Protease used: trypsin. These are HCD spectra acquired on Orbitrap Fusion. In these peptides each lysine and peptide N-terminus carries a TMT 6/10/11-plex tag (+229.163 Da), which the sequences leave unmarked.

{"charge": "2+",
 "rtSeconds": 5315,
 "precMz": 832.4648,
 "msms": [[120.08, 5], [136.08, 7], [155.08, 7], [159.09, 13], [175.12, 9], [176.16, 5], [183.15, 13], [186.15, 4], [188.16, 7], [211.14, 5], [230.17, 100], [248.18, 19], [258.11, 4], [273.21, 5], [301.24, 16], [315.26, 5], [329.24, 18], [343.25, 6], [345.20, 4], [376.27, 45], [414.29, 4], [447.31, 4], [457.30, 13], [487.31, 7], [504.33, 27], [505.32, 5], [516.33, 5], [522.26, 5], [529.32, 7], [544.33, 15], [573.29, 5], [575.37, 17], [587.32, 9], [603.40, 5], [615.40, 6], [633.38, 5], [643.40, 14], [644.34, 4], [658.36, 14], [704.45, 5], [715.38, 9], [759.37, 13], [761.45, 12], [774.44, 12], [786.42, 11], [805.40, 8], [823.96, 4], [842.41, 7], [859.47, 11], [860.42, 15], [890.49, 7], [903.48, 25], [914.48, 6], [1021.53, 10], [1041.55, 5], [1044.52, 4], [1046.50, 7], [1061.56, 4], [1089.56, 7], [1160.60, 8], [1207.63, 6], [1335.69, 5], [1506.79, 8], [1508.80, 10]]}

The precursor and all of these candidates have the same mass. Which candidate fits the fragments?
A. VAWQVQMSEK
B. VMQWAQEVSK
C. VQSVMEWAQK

Answer C: VQSVMEWAQK. Matched fragment ions of the b and y series: 4 for A, 3 for B and 16 for C.

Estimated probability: 99%
Interpreted peaks: 376.27 (y1); 504.33 (y2); 575.37 (y3); 761.45 (y4); 890.49 (y5); 1021.53 (y6); 1207.63 (y8); 1335.69 (y9); 329.24 (b1); 457.30 (b2); 544.33 (b3); 643.40 (b4); 774.44 (b5); 903.48 (b6); 1089.56 (b7); 1160.60 (b8); 487.31 (y2-NH3); 301.24 (a1); 516.33 (a3); 615.40 (a4); 1061.56 (a7); 823.96 (parent-NH3 2+); 159.09 (immonium W); 230.17 (whole tag)